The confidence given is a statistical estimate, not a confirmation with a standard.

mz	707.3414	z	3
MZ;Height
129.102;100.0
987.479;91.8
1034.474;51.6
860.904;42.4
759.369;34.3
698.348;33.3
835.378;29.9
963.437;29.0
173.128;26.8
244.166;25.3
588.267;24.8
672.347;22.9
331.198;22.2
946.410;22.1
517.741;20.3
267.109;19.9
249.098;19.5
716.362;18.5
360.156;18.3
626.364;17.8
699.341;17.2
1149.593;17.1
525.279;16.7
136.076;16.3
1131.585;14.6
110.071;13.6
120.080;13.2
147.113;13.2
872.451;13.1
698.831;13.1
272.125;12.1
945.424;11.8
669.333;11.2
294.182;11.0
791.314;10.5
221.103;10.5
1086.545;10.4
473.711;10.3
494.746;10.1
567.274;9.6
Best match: DGVKPFDLDVAQM(+31.99)FGHSPK
Match confidence: 0.90
Modifications: dioxidation on M13 | Monoisotopic mass: 2119.0044 Da | Error: -1.0 ppm | Explained intensity: 71% | Protein match: Phosphoribosylformylglycinamidine synthase (purL, A0A2G8IAN7) | Protein's organism: Prevotella intermedia | Residues the ladder does not order: D1-V3, P5-D7, G15-H16
Fragment assignments: immonium H (110.071), immonium F (120.080), y1-H2O (129.102), y1 (147.113), y2 (244.166), b3 (272.125), y3 (331.198), int(PFD) (360.156), y8-NH3++ (473.711), y9++ (517.741), y5 (525.279), y10++ (567.274), int(PFDLD) (588.267), y6 (672.347), b7 (759.369), y7 (835.378), y15++ (860.904), b8 (872.451), y8-H2O (945.424), y8-NH3 (946.410), y8 (963.437), b9 (987.479), y9 (1034.474), b10 (1086.545)

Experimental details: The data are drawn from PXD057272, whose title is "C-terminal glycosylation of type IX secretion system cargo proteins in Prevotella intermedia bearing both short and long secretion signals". The specimen is from Prevotella intermedia ATCC 25611 = DSM 20706. Sample conditions: strain: ATCC 25611; medium: brain-heart infusion and tryptic soy broth with hemin, vitamin K and cysteine; time: 24 h growth. The proteins underwent trypsin digestion. Analysis was carried out on Orbitrap Fusion Lumos.